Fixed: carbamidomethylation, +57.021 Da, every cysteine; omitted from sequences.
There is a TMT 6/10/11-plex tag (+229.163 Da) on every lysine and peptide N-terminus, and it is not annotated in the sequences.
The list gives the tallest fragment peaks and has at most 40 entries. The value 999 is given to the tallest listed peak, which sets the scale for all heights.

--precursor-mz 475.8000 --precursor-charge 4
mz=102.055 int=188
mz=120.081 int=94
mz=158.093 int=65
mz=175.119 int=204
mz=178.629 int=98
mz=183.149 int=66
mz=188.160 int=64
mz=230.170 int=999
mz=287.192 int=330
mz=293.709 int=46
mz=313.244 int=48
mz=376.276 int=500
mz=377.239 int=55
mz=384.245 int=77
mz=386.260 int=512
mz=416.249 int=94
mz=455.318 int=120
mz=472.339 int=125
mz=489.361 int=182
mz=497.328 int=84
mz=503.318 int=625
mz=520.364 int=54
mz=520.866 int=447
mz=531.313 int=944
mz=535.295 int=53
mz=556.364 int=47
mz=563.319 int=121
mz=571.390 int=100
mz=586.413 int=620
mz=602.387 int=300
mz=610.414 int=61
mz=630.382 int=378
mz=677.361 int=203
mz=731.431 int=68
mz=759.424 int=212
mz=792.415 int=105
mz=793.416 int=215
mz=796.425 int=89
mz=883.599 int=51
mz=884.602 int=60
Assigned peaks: 376.276: y1 +K, 489.361: y2 +I, 586.413: y3 +P, 293.709: y3^2, 472.339: y4^2 +K, 520.866: y5^2 +P, 571.390: y6^2 +T, 287.192: b1 +G, 384.245: b2 +P, 531.313: b3 +F, 630.382: b4 +V, 759.424: b5 +E, 503.318: a3, 602.387: a4, 731.431: a5, 455.318: int. PK, 556.364: int. TPK, 102.055: E immonium, 120.081: F immonium, 230.170: intact tag
Proposed peptide: GPFVETPKPIK
Assignment confidence: 90%
Also possible: none
Mass error: -4.9 ppm; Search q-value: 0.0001; Protein: Titin (Ttn, A2ASS6); Taxon: Mus musculus; Residues whose order the peaks leave open: none

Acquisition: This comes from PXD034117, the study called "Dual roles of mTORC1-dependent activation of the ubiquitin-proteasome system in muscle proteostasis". Origin (species): Mus musculus. Recorded for this sample: material: skeletal muscle. The protease used was trypsin. Acquired on Q Exactive HF.